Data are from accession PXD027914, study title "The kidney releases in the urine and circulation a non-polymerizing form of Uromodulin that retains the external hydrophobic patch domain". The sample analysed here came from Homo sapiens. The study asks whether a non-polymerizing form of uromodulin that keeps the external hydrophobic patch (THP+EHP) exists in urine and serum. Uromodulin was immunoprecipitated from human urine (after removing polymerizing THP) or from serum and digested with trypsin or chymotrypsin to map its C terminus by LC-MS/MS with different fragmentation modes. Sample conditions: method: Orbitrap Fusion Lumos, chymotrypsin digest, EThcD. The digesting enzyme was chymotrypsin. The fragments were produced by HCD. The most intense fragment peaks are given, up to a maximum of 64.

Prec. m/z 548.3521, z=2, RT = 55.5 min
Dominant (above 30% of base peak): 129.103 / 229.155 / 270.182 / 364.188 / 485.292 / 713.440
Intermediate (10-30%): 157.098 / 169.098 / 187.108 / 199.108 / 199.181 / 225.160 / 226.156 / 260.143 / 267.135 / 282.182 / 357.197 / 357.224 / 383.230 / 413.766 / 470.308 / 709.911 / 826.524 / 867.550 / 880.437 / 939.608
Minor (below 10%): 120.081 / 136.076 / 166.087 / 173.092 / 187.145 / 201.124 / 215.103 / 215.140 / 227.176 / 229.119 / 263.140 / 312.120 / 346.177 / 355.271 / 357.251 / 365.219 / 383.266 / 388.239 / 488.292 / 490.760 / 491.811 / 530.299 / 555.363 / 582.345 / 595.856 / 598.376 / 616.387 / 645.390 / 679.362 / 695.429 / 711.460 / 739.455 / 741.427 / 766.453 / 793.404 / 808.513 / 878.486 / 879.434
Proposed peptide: GVLLPKMKPL (confident)
Formula: C52H94N12O11S | Precursor mass error: +1.0 ppm | Explained intensity: 61% | Cleavages seen: 7 of 9 | Protein: Beta-galactosidase (GLB1, P16278) | Protein positions: 163-172 | Organism: Homo sapiens | Precursor neutral mass: 1094.690 Da | Residues whose order the peaks leave open: G1-V2, P9-L10
Peak identities:
129.103,a2
157.098,b2
199.181,internal-LL-28
226.156,internal-PK
227.176,internal-LL
229.155,y2
260.143,internal-KM
270.182,b3
355.271,a4
357.197,internal-PKM
357.224,y6^2+
357.251,y3
383.266,b4
388.239,internal-KMK
413.766,y7^2+
470.308,y8^2+
485.292,internal-PKMK
488.292,y4
582.345,internal-PKMKP
616.387,y5
711.460,a7
713.440,y6
739.455,b7
826.524,y7
867.550,b8
939.608,y8